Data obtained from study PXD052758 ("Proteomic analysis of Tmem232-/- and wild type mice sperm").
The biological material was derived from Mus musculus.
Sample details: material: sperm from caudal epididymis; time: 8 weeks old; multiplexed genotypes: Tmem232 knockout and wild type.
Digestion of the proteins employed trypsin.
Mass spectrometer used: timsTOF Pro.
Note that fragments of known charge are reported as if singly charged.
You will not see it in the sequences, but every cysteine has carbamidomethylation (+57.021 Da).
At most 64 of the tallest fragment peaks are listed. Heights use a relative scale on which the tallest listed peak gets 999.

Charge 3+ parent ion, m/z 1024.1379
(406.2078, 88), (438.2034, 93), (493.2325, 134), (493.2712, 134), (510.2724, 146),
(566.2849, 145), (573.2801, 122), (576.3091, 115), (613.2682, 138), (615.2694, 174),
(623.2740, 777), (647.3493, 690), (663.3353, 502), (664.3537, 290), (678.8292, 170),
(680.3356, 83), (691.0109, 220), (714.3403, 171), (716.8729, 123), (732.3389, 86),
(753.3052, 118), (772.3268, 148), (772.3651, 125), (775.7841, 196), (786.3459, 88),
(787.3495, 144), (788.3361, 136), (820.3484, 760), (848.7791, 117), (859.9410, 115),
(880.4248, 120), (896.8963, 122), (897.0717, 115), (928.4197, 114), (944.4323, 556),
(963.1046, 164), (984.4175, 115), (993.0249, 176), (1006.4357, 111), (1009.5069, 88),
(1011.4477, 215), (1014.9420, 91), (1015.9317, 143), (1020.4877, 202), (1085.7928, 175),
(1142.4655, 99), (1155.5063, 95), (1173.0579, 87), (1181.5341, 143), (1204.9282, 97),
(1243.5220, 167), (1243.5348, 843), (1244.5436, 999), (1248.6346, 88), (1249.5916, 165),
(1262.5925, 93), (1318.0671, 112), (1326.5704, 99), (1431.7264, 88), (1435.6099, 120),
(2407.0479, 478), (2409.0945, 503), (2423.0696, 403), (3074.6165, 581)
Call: GLPGPPGAP[+15.9949]GPQGFQGPP[+15.9949]GEP[+15.9949]GEP[+15.9949]GGSGPM[+15.9949]GPR
Conf.: very weak
Precursor neutral mass: 3069.392 Da
Fragment annotation:
(406.2078, 88) = internal-PGPPG, (438.2034, 93) = n/a, (493.2325, 134) = n/a, (493.2712, 134) = n/a, (510.2724, 146) = n/a,
(566.2849, 145) = n/a, (573.2801, 122) = y5+, (576.3091, 115) = b7+, (613.2682, 138) = y6-NH3+, (615.2694, 174) = n/a,
(623.2740, 777) = n/a, (647.3493, 690) = b8+, (663.3353, 502) = n/a, (664.3537, 290) = n/a, (678.8292, 170) = n/a,
(680.3356, 83) = n/a, (691.0109, 220) = n/a, (714.3403, 171) = n/a, (716.8729, 123) = n/a, (732.3389, 86) = n/a,
(753.3052, 118) = n/a, (772.3268, 148) = n/a, (772.3651, 125) = n/a, (775.7841, 196) = n/a, (786.3459, 88) = n/a,
(787.3495, 144) = n/a, (788.3361, 136) = n/a, (820.3484, 760) = y17++, (848.7791, 117) = n/a, (859.9410, 115) = n/a,
(880.4248, 120) = y10-CH4SO+, (896.8963, 122) = n/a, (897.0717, 115) = n/a, (928.4197, 114) = n/a, (944.4323, 556) = y10+,
(963.1046, 164) = n/a, (984.4175, 115) = n/a, (993.0249, 176) = n/a, (1006.4357, 111) = y21-NH3++, (1009.5069, 88) = n/a,
(1011.4477, 215) = n/a, (1014.9420, 91) = y21++, (1015.9317, 143) = n/a, (1020.4877, 202) = n/a, (1085.7928, 175) = n/a,
(1142.4655, 99) = n/a, (1155.5063, 95) = n/a, (1173.0579, 87) = n/a, (1181.5341, 143) = n/a, (1204.9282, 97) = n/a,
(1243.5220, 167) = n/a, (1243.5348, 843) = y13+, (1244.5436, 999) = y13+ isotope, (1248.6346, 88) = n/a, (1249.5916, 165) = n/a,
(1262.5925, 93) = n/a, (1318.0671, 112) = n/a, (1326.5704, 99) = n/a, (1431.7264, 88) = b16+, (1435.6099, 120) = n/a,
(2407.0479, 478) = y25-NH3+, (2409.0945, 503) = n/a, (2423.0696, 403) = b27-H2O+, (3074.6165, 581) = n/a